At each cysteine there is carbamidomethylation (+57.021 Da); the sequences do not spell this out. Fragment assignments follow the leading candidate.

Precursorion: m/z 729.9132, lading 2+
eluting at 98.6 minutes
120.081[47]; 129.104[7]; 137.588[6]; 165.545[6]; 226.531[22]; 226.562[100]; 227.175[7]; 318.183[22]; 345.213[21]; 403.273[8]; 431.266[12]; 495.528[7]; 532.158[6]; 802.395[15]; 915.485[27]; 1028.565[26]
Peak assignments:
  120.081 F immonium
  129.104 y1-H2O
  227.175 internal IL
  318.183 b3
  345.213 y3
  403.273 a4
  431.266 b4
  802.395 y7
  915.485 y8
  1028.565 y9
Interpretation: LGFILLDLNDPTK
Match probability: 0.90
Mods: none
Calculated mass: 1457.8130 Da
Precursor mass error: -0.8 ppm
Bonds covered: 5 of 12
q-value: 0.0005
Protein match: Predicted glycosyl hydrolase, GH43/DUF377 family (SAMN02745226_01311, A0A1M7SVR1)
Position in protein: 218-230
Species: Fervidobacterium gondwanense
Precursor neutral mass: 1457.812 Da
Order not fixed by the main ion series: L1-F3, D7-D10, P11-K13

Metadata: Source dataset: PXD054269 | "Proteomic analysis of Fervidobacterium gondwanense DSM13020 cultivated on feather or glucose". The sample under study is from Fervidobacterium gondwanense DSM 13020. Proteins extracted by bead-beating, short SDS-PAGE migration, single band excised, cysteine alkylation, trypsin digestion; peptides analysed on Orbitrap Exploris 480 in data-dependent mode; spectral counting quantification. The sample: strain: DSM 13020; genome: CP126501. The proteins had been digested by trypsin. The peptides were measured on Orbitrap Exploris 480.